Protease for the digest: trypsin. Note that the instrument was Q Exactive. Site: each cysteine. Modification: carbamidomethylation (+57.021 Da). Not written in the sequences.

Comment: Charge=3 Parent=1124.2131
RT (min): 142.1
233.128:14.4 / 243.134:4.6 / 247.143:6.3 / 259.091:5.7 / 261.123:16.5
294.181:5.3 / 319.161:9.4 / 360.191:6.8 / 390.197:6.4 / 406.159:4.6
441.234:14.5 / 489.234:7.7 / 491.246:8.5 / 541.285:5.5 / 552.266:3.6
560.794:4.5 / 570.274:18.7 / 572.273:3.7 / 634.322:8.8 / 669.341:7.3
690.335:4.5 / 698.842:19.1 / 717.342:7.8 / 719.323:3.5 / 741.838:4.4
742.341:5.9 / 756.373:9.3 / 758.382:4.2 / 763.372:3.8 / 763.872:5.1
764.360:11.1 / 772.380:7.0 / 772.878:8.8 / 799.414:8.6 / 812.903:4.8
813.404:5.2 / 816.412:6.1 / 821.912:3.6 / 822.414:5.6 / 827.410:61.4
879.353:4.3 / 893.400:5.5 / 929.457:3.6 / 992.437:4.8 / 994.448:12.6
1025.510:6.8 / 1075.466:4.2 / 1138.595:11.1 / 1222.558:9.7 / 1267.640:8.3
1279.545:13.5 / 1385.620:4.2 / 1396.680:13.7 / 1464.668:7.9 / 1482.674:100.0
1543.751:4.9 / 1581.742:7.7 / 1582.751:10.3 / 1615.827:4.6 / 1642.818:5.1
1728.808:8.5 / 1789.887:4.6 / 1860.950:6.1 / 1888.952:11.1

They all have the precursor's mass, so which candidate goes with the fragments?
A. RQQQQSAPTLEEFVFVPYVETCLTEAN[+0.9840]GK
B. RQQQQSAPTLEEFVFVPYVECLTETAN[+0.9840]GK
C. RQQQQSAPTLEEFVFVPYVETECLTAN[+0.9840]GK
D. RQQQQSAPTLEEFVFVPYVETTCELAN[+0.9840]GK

Answer: C
A count of matched b and y ions gives 26 for A, 26 for B, 28 for C and 26 for D.

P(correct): 90%
Annotation:
| m/z | ion |
|---|---|
| 1482.674 | y13 |
| 827.410 | b7 |
| 698.842 | b12^2 |
| 570.274 | int PTLEE |
| 261.123 | int PY |
| 441.234 | int PTLE |
| 233.128 | int PY-CO |
| 1396.680 | b12 |
| 994.448 | y9 |
| 1888.952 | b16 |
| 1138.595 | b10 |
| 764.360 | y7 |
| 1582.751 | y14+i |
| 1222.558 | y11 |
| 319.161 | y3 |
| 756.373 | b6 |
| 772.878 | b13^2+i |
| 634.322 | b11^2 |
| 799.414 | a7 |
| 491.246 | y5 |
| 1728.808 | y15 |
| 1267.640 | b11 |
| 1464.668 | y13-H2O |
| 717.342 | int PTLEEF |
| 489.234 | int PYVE |
| 1581.742 | y14 |
| 669.341 | b5 |
| 772.380 | b13^2 |
| 360.191 | int VPY |
| 1025.510 | b9 |
| 390.197 | y4 |
| 247.143 | int FV |
| 1860.950 | a16 |
| 742.341 | y13^2+i |
| 259.091 | int EE |
| 822.414 | b14^2+i |
| 893.400 | y8 |
| 541.285 | b4 |
| 813.404 | b14-NH3^2 |
| 1642.818 | b14 |
| 763.872 | b13-H2O^2+i |
| 1543.751 | b13 |
| 812.903 | b14-H2O^2 |
| 406.159 | int EEF |
| 1789.887 | b15 |
| 243.134 | int LE |
| 560.794 | b10-H2O^2 |
| 690.335 | b12-NH3^2 |
| 741.838 | y13^2 |
| 1385.620 | y12 |
| 763.372 | b13-H2O^2 |
| 821.912 | b14^2 |
| 719.323 | int PYVETE |